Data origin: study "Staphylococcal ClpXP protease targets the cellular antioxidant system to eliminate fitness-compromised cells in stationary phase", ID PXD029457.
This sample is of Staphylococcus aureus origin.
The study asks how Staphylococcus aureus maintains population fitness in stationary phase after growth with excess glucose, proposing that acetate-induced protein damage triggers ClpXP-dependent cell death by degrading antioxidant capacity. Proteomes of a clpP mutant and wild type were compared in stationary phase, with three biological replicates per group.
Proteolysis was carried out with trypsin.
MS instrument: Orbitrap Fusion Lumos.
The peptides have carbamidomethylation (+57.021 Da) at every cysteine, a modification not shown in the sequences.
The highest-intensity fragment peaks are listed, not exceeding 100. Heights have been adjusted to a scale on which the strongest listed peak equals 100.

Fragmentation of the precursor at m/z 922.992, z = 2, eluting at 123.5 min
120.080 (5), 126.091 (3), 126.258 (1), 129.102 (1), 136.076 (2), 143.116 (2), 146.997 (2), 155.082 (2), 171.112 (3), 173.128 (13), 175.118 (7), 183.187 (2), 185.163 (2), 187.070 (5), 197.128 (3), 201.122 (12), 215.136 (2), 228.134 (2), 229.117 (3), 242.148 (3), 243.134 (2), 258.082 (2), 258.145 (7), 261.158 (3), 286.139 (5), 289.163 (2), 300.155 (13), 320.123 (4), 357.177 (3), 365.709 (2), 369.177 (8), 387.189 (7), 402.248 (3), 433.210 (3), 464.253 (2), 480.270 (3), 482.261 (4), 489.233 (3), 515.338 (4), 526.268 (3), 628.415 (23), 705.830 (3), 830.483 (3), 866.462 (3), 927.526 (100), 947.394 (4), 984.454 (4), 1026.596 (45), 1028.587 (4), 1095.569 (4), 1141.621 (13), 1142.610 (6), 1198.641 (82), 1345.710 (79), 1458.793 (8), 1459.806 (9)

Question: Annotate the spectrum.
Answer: 175.118 (y1+ +R), 289.163 (y2+ +N), 402.248 (y3+ +L), 628.415 (y5+ +IL), 830.483 (y7+ +SD), 927.526 (y8+ +P), 1026.596 (y9+ +V), 1141.621 (y10+ +D), 1198.641 (y11+ +G), 1345.710 (y12+ +F), 1458.793 (y13+ +L), 201.122 (b2+ +SI), 258.145 (b3+ +G), 387.189 (b4+ +E), 369.177 (b4-H2O+), 482.261 (b5-H2O+), 173.128 (a2+), 143.116 (int(IG-CO)), 171.112 (int(IG)), 187.070 (int(GE)), 197.128 (int(VP)), 228.134 (int(LN)), 229.117 (int(DI)), 243.134 (int(EL)), 261.158 (int(LF)), 300.155 (int(IGE)), 320.123 (int(FGD)), 433.210 (int(LFGD)), 120.080 (imm F), 1459.806 (y13+ M+1)

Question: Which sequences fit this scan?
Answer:
1. SIGELFGDVPSDILLNR, 99%

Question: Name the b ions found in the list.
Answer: b2, b3 and b4.

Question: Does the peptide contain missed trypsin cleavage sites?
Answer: None.

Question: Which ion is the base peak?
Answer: The signal at m/z 927.526 corresponds to y8+, namely the last 8 residues (PSDILLNR), charge 1+.

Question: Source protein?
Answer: Probable glycine dehydrogenase (decarboxylating) subunit 1 (gcvPA, P64217), residues 24 to 40.